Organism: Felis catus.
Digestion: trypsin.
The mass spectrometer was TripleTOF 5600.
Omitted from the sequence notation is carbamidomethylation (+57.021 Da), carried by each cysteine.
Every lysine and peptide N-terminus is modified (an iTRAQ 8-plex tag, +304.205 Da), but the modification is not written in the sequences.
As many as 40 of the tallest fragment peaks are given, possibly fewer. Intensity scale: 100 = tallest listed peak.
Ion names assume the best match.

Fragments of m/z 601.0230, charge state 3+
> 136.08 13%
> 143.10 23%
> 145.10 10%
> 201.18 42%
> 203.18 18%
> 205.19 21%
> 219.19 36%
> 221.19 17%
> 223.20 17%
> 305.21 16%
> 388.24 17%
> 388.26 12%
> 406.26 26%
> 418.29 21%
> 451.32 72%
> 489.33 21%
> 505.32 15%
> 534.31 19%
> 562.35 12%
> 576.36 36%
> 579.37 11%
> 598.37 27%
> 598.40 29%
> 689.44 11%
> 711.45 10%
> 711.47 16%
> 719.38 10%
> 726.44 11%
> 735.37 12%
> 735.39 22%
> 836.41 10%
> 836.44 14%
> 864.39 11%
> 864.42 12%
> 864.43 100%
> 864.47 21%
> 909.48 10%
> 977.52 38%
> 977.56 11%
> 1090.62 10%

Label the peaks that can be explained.
cleaved tag (305.21), b1 (406.26), y1 (451.32), b2 (534.31), y2 (598.40), y3 (711.47), b4 (735.39), a5 (836.44), b5 (864.43), b6 (977.52), b7 (1090.62)

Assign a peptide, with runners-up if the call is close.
{"TQSNEILLFK": "99%"}

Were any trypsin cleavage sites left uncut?
Count: 0.

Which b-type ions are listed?
b1, b2, b4, b5, b6 and b7.

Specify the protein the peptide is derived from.
Pentraxin family member (CRP, A0ABI7XJI2), residues 75 to 84.